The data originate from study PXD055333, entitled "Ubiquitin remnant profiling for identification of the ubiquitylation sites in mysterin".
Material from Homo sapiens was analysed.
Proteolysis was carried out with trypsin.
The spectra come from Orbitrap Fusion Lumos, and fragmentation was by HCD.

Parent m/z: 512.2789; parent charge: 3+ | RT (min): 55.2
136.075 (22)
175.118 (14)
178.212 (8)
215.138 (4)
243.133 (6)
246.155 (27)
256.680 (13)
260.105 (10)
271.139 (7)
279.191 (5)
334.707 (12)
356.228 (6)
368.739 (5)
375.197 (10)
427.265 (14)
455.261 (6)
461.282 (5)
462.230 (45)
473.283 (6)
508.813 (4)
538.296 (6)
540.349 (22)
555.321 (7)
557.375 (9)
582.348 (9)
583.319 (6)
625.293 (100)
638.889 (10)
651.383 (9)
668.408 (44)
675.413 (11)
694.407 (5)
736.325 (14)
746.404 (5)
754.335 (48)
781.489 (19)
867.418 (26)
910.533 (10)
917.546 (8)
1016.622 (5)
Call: IK(gg)AIQLEYSEAR
Probability: 99%
Close rivals: n/a
Calculated monoisotopic mass: 1533.8151 Da
Precursor mass error: -0.2 ppm
Intensity explained: 76%
Bonds covered: 10 of 11
Protein: 26S proteasome non-ATPase regulatory subunit 3 (PSMD3, O43242)
Position in protein: 295-306
Organism: Homo sapiens
Residues whose order the peaks leave open: I1-K2
Annotated peaks: 175.118 -> y1, 246.155 -> y2, 375.197 -> y3, 462.230 -> y4, 625.293 -> y5, 754.335 -> y6, 867.418 -> y7, 356.228 -> b2, 427.265 -> b3, 540.349 -> b4, 668.408 -> b5, 334.707 -> b5(2+), 781.489 -> b6, 910.533 -> b7, 736.325 -> y6-H2O, 651.383 -> b5-NH3, 215.138 -> internal-LE-CO, 243.133 -> internal-LE, 555.321 -> internal-K(gg)AIQ, 136.075 -> Y immonium